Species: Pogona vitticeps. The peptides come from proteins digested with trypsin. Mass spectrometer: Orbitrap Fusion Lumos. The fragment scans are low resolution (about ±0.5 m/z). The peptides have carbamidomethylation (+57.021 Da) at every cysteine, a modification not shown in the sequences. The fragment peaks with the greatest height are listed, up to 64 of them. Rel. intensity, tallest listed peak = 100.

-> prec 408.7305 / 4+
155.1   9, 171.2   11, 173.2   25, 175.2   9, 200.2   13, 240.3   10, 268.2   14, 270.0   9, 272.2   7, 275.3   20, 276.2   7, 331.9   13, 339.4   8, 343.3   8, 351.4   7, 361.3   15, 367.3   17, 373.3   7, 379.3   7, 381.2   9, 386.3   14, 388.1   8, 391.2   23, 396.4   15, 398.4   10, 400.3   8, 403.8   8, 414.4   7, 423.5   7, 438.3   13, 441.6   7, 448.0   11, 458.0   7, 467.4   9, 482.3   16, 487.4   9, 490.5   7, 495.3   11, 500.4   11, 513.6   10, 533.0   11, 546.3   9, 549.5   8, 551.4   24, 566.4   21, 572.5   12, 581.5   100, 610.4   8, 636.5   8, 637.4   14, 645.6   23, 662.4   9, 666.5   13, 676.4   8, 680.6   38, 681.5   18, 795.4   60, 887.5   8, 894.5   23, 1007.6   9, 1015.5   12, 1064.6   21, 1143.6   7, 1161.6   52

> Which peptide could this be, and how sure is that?
TAVAKPGLVDEFEKK [very strong]

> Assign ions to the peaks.
155.1 → b2-H2O
173.2 → b2
272.2 → b3
275.3 → y2
343.3 → b4
388.1 → y10 3+
398.4 → y6 2+
448.0 → y7 2+
487.4 → y13 3+
533.0 → y9 2+
551.4 → y4
572.5 → y10-H2O 2+
581.5 → y10 2+
636.5 → y11-H2O 2+
645.6 → y11 2+
662.4 → y5-H2O
680.6 → y12 2+ or y5
795.4 → y6
894.5 → y7
1007.6 → y8
1064.6 → y9
1143.6 → y10-H2O
1161.6 → y10

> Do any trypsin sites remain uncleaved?
1; cleavage was missed after K14.